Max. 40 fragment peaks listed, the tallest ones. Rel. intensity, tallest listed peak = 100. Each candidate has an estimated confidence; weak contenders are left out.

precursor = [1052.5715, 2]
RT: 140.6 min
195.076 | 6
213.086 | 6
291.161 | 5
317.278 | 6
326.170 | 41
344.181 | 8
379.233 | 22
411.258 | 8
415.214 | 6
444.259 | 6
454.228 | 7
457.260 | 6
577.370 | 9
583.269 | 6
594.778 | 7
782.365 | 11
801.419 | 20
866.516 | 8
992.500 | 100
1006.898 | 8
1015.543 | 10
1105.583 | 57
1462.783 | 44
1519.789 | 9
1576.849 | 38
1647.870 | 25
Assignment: ETLIAGGPFILPLAQEYGSK
Probability: 0.99
Not ruled out: none
PTMs: none
Molecular formula: C98H154N22O29
Calculated mass: 2103.1252 Da
Mass error: +1.5 ppm
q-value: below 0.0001
From protein: 1-deoxy-D-xylulose-5-phosphate reductoisomerase (CHLRE_12g546050v5, A0A2K3D6J2)
Protein's organism: Chlamydomonas reinhardtii
Assigned peaks:
213.086 b2-H2O
291.161 y3
326.170 b3-H2O
344.181 b3
454.228 y4
457.260 b4
583.269 y5
782.365 y7
992.500 y9
1105.583 y10
1462.783 y13
1519.789 y14
1576.849 y15
1647.870 y16

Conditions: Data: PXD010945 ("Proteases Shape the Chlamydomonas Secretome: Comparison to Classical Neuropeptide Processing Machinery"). Biological source: Chlamydomonas reinhardtii. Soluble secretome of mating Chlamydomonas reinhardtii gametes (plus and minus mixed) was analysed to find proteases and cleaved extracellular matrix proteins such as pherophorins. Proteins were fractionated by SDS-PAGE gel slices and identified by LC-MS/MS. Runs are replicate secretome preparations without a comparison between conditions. Sample conditions: material: soluble secretome of mating gametes; extract: SDS-PAGE gel slice, tryptic digest. The digesting enzyme was trypsin. The peptides were measured on Orbitrap Fusion.